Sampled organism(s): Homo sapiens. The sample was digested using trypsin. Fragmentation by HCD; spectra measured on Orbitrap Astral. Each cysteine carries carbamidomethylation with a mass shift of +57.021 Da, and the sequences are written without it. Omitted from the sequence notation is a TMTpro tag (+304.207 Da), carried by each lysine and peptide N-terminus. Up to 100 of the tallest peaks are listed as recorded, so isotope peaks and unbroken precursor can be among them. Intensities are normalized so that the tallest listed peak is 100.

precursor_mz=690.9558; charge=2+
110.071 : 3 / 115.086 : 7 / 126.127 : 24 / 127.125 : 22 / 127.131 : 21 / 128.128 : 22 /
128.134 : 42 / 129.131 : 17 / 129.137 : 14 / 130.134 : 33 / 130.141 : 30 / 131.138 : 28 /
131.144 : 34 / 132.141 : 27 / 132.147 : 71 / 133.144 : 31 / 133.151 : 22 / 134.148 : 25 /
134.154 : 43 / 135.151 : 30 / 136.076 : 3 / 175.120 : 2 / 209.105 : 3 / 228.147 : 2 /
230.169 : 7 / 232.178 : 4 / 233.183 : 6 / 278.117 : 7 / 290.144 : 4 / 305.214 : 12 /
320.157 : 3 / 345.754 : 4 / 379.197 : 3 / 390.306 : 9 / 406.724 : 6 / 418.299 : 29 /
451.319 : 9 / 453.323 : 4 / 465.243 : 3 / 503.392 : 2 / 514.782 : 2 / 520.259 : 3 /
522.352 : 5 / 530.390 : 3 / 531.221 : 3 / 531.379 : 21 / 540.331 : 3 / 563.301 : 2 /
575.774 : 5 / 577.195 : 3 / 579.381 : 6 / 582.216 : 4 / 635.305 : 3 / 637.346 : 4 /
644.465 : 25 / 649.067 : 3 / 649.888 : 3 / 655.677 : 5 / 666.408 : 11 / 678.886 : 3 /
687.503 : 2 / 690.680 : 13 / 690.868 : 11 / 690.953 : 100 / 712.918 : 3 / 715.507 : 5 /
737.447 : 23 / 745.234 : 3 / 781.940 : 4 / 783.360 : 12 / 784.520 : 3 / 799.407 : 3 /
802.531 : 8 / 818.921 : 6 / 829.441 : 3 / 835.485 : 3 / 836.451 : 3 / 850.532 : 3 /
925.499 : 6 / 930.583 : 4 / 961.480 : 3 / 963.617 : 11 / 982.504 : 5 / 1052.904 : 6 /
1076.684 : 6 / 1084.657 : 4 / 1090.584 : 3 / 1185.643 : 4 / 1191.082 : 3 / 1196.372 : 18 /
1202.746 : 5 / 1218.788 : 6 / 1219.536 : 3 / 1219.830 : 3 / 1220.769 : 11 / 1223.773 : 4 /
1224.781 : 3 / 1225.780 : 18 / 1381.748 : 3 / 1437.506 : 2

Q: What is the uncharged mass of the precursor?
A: 1379.897 Da; that is (m/z − 1.00728) times 2.

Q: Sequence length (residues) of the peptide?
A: It has 8 residues.

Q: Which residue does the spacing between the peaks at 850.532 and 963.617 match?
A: The observed gap, 113.085, agrees with the residue mass of leucine or isoleucine (L/I), 113.084.

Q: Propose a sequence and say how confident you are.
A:
- LLLASGAK | 0.99

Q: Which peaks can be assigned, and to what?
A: 126.13 reporter; 127.13 reporter; 127.13 reporter; 128.13 reporter; 128.13 reporter; 129.13 reporter; 129.14 reporter; 130.13 reporter; 130.14 reporter; 131.14 reporter; 131.14 reporter; 132.14 reporter; 132.15 reporter; 133.14 reporter; 133.15 reporter; 134.15 reporter; 134.15 reporter; 135.15 reporter; 305.21 whole tag; 390.31 a1; 418.30 b1; 451.32 y1; 503.39 a2; 522.35 y2; 531.38 b2; 579.38 y3; 644.47 b3; 666.41 y4; 687.50 a4; 690.95 precursor 2+; 715.51 b4; 737.45 y5; 784.52 b5-H2O; 802.53 b5; 850.53 y6; 930.58 b7; 963.62 y7